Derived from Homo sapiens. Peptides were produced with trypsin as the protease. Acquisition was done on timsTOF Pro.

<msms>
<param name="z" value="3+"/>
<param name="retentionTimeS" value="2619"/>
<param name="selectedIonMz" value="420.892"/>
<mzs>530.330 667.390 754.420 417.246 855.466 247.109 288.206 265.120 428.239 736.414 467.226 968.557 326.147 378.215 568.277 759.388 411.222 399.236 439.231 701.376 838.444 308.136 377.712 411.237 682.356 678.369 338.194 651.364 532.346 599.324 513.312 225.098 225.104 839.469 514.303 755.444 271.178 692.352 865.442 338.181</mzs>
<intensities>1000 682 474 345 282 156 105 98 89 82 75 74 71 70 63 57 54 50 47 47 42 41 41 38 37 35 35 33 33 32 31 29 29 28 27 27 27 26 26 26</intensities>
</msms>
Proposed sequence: EYLTSHLEIR [0.99]
Formula: C56H89N15O18; Bonds covered: 7 of 9; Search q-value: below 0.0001; Protein: Nck-associated protein 1 (NCKAP1, Q9Y2A7); Residues: 706-715; Precursor neutral mass: 1259.654 Da; Residues the ladder does not order: E1-Y2, I9-R10
Assignments:
y2+ 288.206
y3+ 417.246
y4+ 530.330
y5+ 667.390
y6+ 754.420
y6++ 377.712
y7+ 855.466
y7++ 428.239
y8+ 968.557
y2-NH3+ 271.178
y3-H2O+ 399.236
y4-NH3+ 513.312
y6-H2O+ 736.414
y7-NH3+ 838.444
a2+ 265.120
internal SH 225.098
internal TSH-H2O 308.136
internal TSH 326.147
internal SHL 338.181
internal LTSH 439.231
internal SHLE 467.226